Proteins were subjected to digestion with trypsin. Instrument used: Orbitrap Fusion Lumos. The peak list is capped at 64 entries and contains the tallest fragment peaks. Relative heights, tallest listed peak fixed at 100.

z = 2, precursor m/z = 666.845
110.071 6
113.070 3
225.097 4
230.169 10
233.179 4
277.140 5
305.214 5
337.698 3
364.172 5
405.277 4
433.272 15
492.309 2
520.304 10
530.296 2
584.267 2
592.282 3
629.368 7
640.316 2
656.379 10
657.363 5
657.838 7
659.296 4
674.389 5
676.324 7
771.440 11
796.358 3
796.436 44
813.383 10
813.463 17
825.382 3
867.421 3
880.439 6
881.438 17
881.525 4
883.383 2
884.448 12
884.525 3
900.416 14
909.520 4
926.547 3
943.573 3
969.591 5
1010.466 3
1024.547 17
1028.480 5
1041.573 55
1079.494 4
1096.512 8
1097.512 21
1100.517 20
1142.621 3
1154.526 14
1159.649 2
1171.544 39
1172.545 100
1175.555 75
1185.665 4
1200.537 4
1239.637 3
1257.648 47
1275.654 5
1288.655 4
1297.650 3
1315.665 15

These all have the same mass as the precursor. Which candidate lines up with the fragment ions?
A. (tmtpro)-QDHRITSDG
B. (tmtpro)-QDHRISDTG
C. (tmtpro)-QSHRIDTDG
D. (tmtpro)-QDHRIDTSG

Option C, (tmtpro)-QSHRIDTDG. Matching b and y ions: 4 for A, 4 for B, 11 for C and 3 for D.

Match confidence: 99%
Peaks accounted for: 110.07 (imm H) | 305.21 (tag ion) | 405.28 (a1) | 433.27 (b1) | 492.31 (a2) | 520.30 (b2) | 629.37 (a3) | 657.36 (b3) | 657.84 (precursor-H2O++) | 659.30 (y6-NH3) | 676.32 (y6) | 796.36 (y7-NH3) | 796.44 (b4-NH3) | 813.38 (y7) | 813.46 (b4) | 883.38 (y8-NH3) | 900.42 (y8) | 909.52 (b5-NH3) | 926.55 (b5) | 1024.55 (b6-NH3) | 1041.57 (b6) | 1142.62 (b7) | 1239.64 (b8-H2O) | 1257.65 (b8)